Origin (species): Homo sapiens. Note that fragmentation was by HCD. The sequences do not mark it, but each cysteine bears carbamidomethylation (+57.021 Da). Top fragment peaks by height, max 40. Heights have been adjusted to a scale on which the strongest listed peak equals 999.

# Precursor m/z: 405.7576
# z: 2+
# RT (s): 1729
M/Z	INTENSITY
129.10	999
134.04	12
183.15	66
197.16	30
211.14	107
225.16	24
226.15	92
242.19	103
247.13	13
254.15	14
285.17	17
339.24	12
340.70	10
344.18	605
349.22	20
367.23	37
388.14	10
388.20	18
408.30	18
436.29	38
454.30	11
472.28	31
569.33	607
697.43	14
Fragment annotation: 134.04 -> y1; 247.13 -> y2; 344.18 -> y3; 472.28 -> y4; 569.33 -> y5; 285.17 -> y5^2; 697.43 -> y6; 349.22 -> y6^2; 242.19 -> b2; 339.24 -> b3; 340.70 -> y6-17^2; 225.16 -> b2-17; 183.15 -> internal PI-28; 211.14 -> internal PI; 226.15 -> internal KP; 436.29 -> internal PKPI
Matches:
#1 LKPKPID [confident]
Modified residues: none | Calculated mass: 809.5011 Da | Precursor error: -0.5 ppm | Matched intensity: 61% | Bonds covered: 6 of 6 | Protein: Actin-related protein 3 (ACTR3, P61158) | Taxon: Homo sapiens | Stretches of unproven order: none